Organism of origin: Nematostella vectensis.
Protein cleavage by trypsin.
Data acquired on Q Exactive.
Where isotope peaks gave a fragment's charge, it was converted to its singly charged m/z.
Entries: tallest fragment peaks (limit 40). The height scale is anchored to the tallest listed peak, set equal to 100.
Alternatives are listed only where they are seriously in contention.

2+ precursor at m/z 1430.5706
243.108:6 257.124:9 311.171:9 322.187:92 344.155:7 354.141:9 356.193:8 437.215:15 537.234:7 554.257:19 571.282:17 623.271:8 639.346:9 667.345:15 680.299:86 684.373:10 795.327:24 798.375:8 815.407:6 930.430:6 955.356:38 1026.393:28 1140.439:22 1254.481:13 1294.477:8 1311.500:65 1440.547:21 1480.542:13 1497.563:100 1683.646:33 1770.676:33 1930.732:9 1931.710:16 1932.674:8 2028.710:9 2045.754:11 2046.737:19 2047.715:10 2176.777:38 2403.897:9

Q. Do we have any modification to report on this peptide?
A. Yes, carbamidomethylation on C9 and carbamidomethylation on C18.

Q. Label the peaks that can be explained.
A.
  322.19 y2
  437.22 y3
  680.30 y6
  795.33 y7
  955.36 y8
  1026.39 y9
  1140.44 y10
  1254.48 y11
  1311.50 y12
  1440.55 y13
  1497.56 y14
  1683.65 y15
  1770.68 y16
  2176.78 y19
  2403.90 y21
  571.28 b5
  684.37 b6
  815.41 b7
  930.43 b8
  1294.48 y12-NH3
  1480.54 y14-NH3
  2028.71 y18-NH3
  311.17 b3-H2O
  554.26 b5-NH3
  667.35 b6-NH3
  798.38 b7-NH3
  243.11 internal QN
  257.12 internal QQ
  344.16 internal SQQ
  356.19 internal QNL

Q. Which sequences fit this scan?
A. LSQQNLMDC[Carbamidomethyl]SWGEGNNAC[Carbamidomethyl]DGGEDFR (firm, 99%)